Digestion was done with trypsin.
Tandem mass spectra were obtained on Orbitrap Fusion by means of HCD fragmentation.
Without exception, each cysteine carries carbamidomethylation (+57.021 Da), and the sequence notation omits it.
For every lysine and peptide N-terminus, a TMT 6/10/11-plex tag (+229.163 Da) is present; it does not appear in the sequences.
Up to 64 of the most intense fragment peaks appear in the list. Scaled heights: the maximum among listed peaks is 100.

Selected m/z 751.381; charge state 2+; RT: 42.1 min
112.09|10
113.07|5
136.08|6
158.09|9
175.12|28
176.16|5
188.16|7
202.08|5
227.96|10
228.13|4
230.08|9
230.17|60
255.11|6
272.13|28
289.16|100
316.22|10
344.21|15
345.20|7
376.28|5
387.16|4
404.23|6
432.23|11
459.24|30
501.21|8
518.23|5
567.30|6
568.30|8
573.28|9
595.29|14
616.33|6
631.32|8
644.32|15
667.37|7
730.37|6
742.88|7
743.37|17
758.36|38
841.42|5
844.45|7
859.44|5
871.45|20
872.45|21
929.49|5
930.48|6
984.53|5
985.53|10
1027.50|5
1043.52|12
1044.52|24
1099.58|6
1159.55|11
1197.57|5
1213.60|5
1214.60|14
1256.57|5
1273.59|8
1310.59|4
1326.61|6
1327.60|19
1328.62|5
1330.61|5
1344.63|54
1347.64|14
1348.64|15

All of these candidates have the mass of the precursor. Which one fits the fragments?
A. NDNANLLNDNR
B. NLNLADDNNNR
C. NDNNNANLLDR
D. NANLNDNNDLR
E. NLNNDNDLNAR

Answer: A, NDNANLLNDNR.

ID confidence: 0.99
Peak labels: 175.12: y1 | 289.16: y2 | 518.23: y4 | 631.32: y5 | 929.49: y8 | 1043.52: y9 | 344.21: b1 | 459.24: b2 | 573.28: b3 | 644.32: b4 | 758.36: b5 | 871.45: b6 | 984.53: b7 | 1213.60: b9 | 158.09: y1-NH3 | 272.13: y2-NH3 | 387.16: y3-NH3 | 501.21: y4-NH3 | 841.42: y7-NH3 | 316.22: a1 | 616.33: a4 | 730.37: a5 | 202.08: internal DN-CO | 228.13: internal NL | 230.08: internal DN | 112.09: R-NH3 immonium | 230.17: whole tag | 872.45: b6 iso1